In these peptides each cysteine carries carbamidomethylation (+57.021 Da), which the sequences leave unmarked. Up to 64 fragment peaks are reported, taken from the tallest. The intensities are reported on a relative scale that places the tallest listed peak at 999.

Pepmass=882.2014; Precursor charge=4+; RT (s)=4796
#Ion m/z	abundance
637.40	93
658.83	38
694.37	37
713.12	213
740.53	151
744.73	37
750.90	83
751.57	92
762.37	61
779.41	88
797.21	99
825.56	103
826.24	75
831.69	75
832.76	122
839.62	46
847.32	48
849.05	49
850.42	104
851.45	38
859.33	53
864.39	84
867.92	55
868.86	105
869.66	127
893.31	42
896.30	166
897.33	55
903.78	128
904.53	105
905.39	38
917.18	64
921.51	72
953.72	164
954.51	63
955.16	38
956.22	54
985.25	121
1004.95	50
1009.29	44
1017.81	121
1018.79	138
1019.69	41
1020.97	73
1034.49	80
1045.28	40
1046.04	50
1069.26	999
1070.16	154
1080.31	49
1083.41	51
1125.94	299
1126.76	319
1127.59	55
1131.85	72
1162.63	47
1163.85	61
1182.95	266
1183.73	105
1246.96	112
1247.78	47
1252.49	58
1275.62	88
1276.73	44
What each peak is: 740.53 [y_11++], 797.21 [y_12++ +L], 832.76 [y_13++ +A], 903.78 [y_15++ +AA], 985.25 [y_16++ +Y], 1069.26 [y_18++ +PA], 1182.95 [y_20++ +LN], 1246.96 [y_21++ +Q], 637.40 [b_5], 850.42 [b_8 +AAA], 921.51 [b_9 +A], 1034.49 [b_10 +L], 1162.63 [b_11 +Q], 1275.62 [b_12 +L], 762.37 [b_7-NH3], 779.41 [b_7 or b_15++], 851.45 [b_8 isotope], 1276.73 [b_12 isotope]
Ranking:
1) FNMDEAAAALQLNPAYAAALYRPLNYTFHIR, 0.99
Modified residues: none; Chemical formula: C162H241N43O44S; Monoisotopic mass: 3524.7663 Da; Precursor error: +2.9 ppm; Matched intensity: 41%; Bond coverage: 12 of 30; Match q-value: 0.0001; Taxon: Trypanosoma brucei; Observed mass: 3524.776 Da

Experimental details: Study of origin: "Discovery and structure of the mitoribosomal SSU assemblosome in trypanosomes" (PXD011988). Organism(s): Trypanosoma brucei brucei TREU927. The sample: strain: TREU927; material: affinity-purified mitoribosomal small subunit assembly intermediate. Digested with trypsin. The instrument used was LTQ Orbitrap Elite. Fragment m/z values are accurate only to about 0.5.